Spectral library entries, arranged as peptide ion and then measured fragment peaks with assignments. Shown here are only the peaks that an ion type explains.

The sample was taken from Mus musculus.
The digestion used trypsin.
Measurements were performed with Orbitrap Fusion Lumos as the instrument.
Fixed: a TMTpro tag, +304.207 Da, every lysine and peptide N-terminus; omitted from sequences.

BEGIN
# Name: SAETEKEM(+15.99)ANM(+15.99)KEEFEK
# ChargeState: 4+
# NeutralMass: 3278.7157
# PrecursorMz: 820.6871
Peak m/z   rel_int    assignment
305.215    0.897      tag ion
392.246    0.491      b1+
451.321    1.000      y1+
463.284    0.217      b2+
580.362    0.455      y2+
592.327    0.352      b3+
727.431    0.676      y3+
822.414    0.406      b5+
839.443    0.233      y4-NH3+
856.475    0.547      y4+
858.450    0.182      b10++
985.521    0.305      y5+
1254.715   0.312      b6+
1383.762   0.393      b7+
END
Match probability: 99%

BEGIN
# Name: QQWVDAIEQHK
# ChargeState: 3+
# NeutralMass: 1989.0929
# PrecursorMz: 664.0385
Peak m/z   rel_int    assignment
110.071    0.663      immonium H
159.091    0.375      immonium W
286.139    0.050      int. VDA
305.214    0.279      tag ion
401.182    0.102      int. WVD
423.242    0.050      y4++
433.272    0.341      b1+
451.319    1.000      y1+
561.330    0.932      b2+
588.378    0.997      y2+
698.425    0.179      y3-H2O+
699.411    0.240      y3-NH3+
716.435    0.166      y3+
719.416    0.101      a3+
747.410    0.713      b3+
827.470    0.249      y4-H2O+
845.478    0.292      y4+
958.564    0.069      y5+
961.505    0.800      b5+
1029.599   0.159      y6+
1032.541   0.570      b6+
1144.627   0.124      y7+
1274.667   0.164      b8+
1402.723   0.081      b9+
1429.780   0.052      y9+
END
Match probability: 99%

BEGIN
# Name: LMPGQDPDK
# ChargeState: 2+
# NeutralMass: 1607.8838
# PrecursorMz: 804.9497
Peak m/z   rel_int    assignment
283.140    0.039      int. PGQ
305.214    0.322      tag ion
390.303    0.245      a1+
398.166    0.148      int. PGQD
418.298    0.869      b1+
451.319    0.466      y1+
521.343    0.108      a2+
548.336    0.023      y2-H2O+
549.338    0.679      b2+
566.348    0.043      y2+
610.245    0.043      int. PGQDPD
646.386    0.028      b3+
663.398    1.000      y3+
703.411    0.015      b4+
761.405    0.015      y4-NH3+
778.426    0.137      y4+
796.427    0.015      p-NH3++
831.471    0.050      b5+
946.497    0.370      b6+
963.504    0.046      y6+
1042.552   0.022      y7-H2O+
1060.557   0.451      y7+
1158.575   0.069      b8+
1174.579   0.015      y8-NH3+
1191.596   0.106      y8+
END
Match probability: 99%